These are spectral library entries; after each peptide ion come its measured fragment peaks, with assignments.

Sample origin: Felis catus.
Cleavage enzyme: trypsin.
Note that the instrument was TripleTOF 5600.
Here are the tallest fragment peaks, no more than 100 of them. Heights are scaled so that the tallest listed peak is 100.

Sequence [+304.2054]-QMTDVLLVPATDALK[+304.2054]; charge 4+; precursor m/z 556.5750
104.0540	12	imm(M)
129.1023	5	?
130.0891	5	?
136.0759	30	?
139.0859	9	?
141.0927	8	?
141.1035	21	?
143.1062	16	?
145.0996	9	?
145.1104	10	?
147.1119	11	?
149.1188	9	?
163.1089	5	?
169.0998	24	?
185.1638	6	?
187.1072	6	?
188.1542	4	?
199.1073	7	?
199.1844	6	?
201.1231	5	?
201.1837	33	?
203.1846	19	?
205.1903	15	?
217.0836	12	?
219.1963	28	?
221.1950	7	?
223.2012	14	?
227.1027	12	?
227.1735	8	?
252.1362	8	?
259.0970	6	?
270.1491	11	?
305.2110	33	cleaved tag
341.1513	6	?
356.1449	13	?
367.1633	15	?
374.2249	6	?
374.2418	6	?
376.2405	4	?
385.1725	21	internal PATD
392.2398	8	?
392.2551	6	?
404.2773	9	?
433.2512	20	?
433.2697	52	b1
438.2049	6	?
450.3136	7	?
451.3131	100	y1
451.3359	17	?
452.2651	6	?
452.2826	9	?
452.2965	5	?
456.2024	7	?
456.2195	5	?
457.2227	5	?
511.3172	7	?
521.2997	7	?
533.3298	5	?
539.3063	13	?
548.3542	4	?
552.3608	24	?
564.3038	12	b2
564.3233	11	?
564.4015	24	y2
580.3352	10	?
609.3795	5	?
635.4182	9	?
635.4404	7	y3
647.4463	5	?
665.3541	6	b3
665.4350	5	?
665.4509	6	?
674.3580	5	?
674.3867	5	?
702.3755	21	?
711.3900	4	?
750.4730	5	y4
780.3565	35	?
780.3870	75	b4
781.4111	7	?
851.4569	7	a5
851.5072	8	y5
851.5265	8	?
879.4050	8	?
879.4246	24	?
879.4542	53	b5
880.4892	5	?
964.5402	5	a6
974.5100	6	b6-H2O
992.5110	24	?
992.5468	35	b6
992.5905	7	?
1001.5901	5	y7-H2O
1019.5817	5	?
1019.6047	7	y7
1057.4835	5	?
1057.5173	6	?
1105.6212	15	b7
1105.6780	5	?
1204.6796	8	b8
Estimated confidence: very high

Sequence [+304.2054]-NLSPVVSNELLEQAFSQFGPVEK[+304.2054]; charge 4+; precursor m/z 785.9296
127.0868	7	internal GP-CO
136.0762	9	?
139.0870	7	?
141.0939	6	?
143.1053	14	?
145.1042	12	?
147.1109	9	?
149.1176	7	?
155.0810	15	internal GP
159.0929	6	?
169.1337	31	internal PV-CO
185.0556	6	?
197.1287	20	internal PV
201.1827	28	?
202.0830	15	internal SN
203.1825	10	?
205.1873	9	?
215.1367	7	internal EL-CO
216.0980	11	internal SQ
217.0963	6	internal FS-H2O
219.1120	6	internal AF
219.1935	16	?
221.1929	11	?
223.2023	8	?
226.0828	7	internal NE-H2O
226.1568	6	?
235.1068	5	internal FS
240.0979	10	internal EQ-H2O
243.1347	12	internal EL
244.0942	13	internal NE
258.1093	9	internal EQ
296.1967	6	internal PVV
305.2092	12	cleaved tag
311.1360	17	internal EQA-H2O
314.0972	6	?
326.1702	5	internal PVE
329.1465	7	internal EQA
330.1455	5	?
331.1259	18	internal SNE
344.1663	6	?
345.1552	5	?
357.1757	8	internal NEL
363.1700	8	?
371.1911	6	internal LEQ
399.1815	5	?
419.2530	48	b1
427.1795	7	?
430.1958	11	?
444.2085	6	internal SNEL
451.3143	67	y1
504.3431	13	a2
532.3339	47	b2
545.2420	6	?
547.3416	8	?
548.3732	5	?
562.3483	13	y2-H2O
580.3588	58	y2
591.3566	5	?
591.3863	6	a3
601.3545	57	?
601.3571	9	b3-H2O
602.3796	5	?
619.3647	100	b3
626.3148	5	internal PVVSNE
679.4158	13	?
679.4354	8	y3
679.4501	5	?
698.4143	9	b4-H2O
716.4263	6	b4
776.4747	52	?
776.4810	11	y4
776.5084	6	?
815.4761	6	?
815.4825	89	b5
815.5134	18	?
816.4639	10	y5-NH3
833.4500	9	?
833.4935	40	y5
833.5187	35	?
914.5114	6	?
914.5451	37	?
914.5706	6	b6
914.5782	33	?
980.5279	7	?
980.5497	8	?
980.5848	21	y6
983.5643	9	?
983.5891	8	b7-H2O
983.6124	6	?
990.5519	6	?
1001.5882	13	b7
1115.6351	7	b8
1195.6583	5	y8
1244.6514	9	?
1244.6643	40	b9
1244.6951	16	?
1357.7433	6	?
1357.7698	8	b10
1358.7302	6	?
1571.7732	9	?
Estimated confidence: very high

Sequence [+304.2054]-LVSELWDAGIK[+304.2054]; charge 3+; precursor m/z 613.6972
102.0567	4	?
129.1021	4	?
130.0663	17	?
132.0822	9	?
139.0873	7	?
141.0948	7	?
143.0985	5	?
143.1086	13	?
143.1200	5	?
145.1042	17	?
147.1098	7	?
149.1166	6	?
159.0920	70	imm(W)
161.1116	3	?
163.1115	3	?
169.1344	14	?
170.0612	5	?
187.0705	5	internal DA
187.0874	6	?
197.1287	11	?
199.0712	7	internal SE-H2O
201.1838	34	?
203.1841	14	?
205.1907	12	?
207.1130	3	?
215.1203	5	?
215.1402	5	?
217.0805	6	internal SE
219.1942	26	?
221.1948	10	?
223.2019	11	?
233.1322	4	?
243.1348	5	internal EL
244.0945	5	?
285.0883	20	?
300.1725	4	?
302.1136	13	internal WD
304.2229	4	?
305.2089	19	cleaved tag
310.2125	4	?
330.1659	3	internal SEL
358.2145	3	?
390.2939	7	?
415.2001	5	?
418.2933	78	b1
433.2517	3	?
433.2729	14	?
450.3127	4	?
451.3148	100	y1
452.3052	5	?
489.3463	3	?
489.3710	6	a2
490.2896	31	?
517.3442	8	?
517.3645	42	b2
564.3979	13	y2
575.3552	4	?
575.3834	18	?
586.3813	23	b3-H2O
598.3635	4	?
598.3869	8	?
603.3710	52	?
604.3926	25	b3
621.4185	35	y3
622.3998	3	?
685.3954	3	?
685.4197	14	?
688.4496	5	?
692.4563	17	y4
705.4315	11	?
715.4215	15	b4-H2O
715.4475	3	?
716.4560	56	?
717.4211	3	?
732.4261	4	?
733.4081	15	?
733.4346	69	b4
734.4575	8	?
796.4505	3	?
807.4515	3	?
807.4733	11	?
807.5016	6	?
814.4362	3	?
814.4643	7	?
818.5103	5	?
818.5380	5	?
846.4846	11	?
846.5186	54	b5
846.5432	9	?
912.5737	14	?
912.6046	3	?
913.5616	4	?
927.5109	3	?
927.5417	4	?
993.5612	3	y6
1032.5988	4	b6
1147.5945	7	?
1147.6271	3	b7
1275.6625	3	?
1275.6904	4	b9
Estimated confidence: very high